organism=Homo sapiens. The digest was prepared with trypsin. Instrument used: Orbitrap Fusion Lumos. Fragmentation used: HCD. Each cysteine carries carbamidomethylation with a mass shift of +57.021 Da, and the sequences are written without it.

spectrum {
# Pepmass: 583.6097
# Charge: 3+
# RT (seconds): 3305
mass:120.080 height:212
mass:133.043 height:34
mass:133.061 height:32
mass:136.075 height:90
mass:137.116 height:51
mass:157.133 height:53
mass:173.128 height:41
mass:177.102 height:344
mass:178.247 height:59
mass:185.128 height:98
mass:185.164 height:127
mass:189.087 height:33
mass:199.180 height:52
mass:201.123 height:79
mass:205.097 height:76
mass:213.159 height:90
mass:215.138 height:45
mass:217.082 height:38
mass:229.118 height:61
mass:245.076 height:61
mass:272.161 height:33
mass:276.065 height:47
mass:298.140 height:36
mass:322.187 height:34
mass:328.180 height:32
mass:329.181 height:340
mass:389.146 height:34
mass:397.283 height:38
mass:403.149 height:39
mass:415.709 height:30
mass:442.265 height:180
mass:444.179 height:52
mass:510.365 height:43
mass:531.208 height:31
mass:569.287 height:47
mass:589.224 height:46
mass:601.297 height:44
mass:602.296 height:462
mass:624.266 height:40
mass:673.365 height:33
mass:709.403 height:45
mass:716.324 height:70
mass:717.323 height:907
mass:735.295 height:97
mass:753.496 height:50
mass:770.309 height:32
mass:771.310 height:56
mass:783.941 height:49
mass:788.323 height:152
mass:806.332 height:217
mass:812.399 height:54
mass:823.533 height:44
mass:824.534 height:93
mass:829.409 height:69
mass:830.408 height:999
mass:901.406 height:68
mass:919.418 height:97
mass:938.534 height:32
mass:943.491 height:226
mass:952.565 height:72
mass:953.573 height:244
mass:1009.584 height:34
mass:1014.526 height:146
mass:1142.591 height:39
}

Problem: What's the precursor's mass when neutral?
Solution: The expression (m/z − 1.00728) × 3 evaluates to 1747.807 Da.

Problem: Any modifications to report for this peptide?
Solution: Yes, namely a heavy SILAC label on R16.

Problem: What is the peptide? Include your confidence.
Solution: GFGTDEQAIIDCLGSR[+10.0083]
How sure: 99%

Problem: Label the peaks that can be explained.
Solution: 830.408 [y7], 717.323 [y6], 602.296 [y5], 177.102 [a2], 329.181 [y3], 943.491 [y8], 806.332 [b8], 120.080 [immonium F], 442.265 [y4], 788.323 [b8-H2O], 1014.526 [y9], 185.128 [y1], 735.295 [b7], 919.418 [b9], 201.123 [internal-ID-CO], 205.097 [b2], 901.406 [b9-H2O], 229.118 [internal-ID], 245.076 [internal-DE], 812.399 [y7-H2O], 276.065 [internal-DC], 589.224 [b6-H2O], 403.149 [internal-GTDE], 1142.591 [y10], 217.082 [internal-TD], 133.043 [immonium C(cam)], 389.146 [internal-IDC], 189.087 [internal-TD-CO], 272.161 [y2], 415.709 [y7^2]

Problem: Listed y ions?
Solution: y1, y2, y3, y4, y5, y6, y7, y8, y9 and y10.

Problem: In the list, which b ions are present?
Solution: b2, b7, b8 and b9.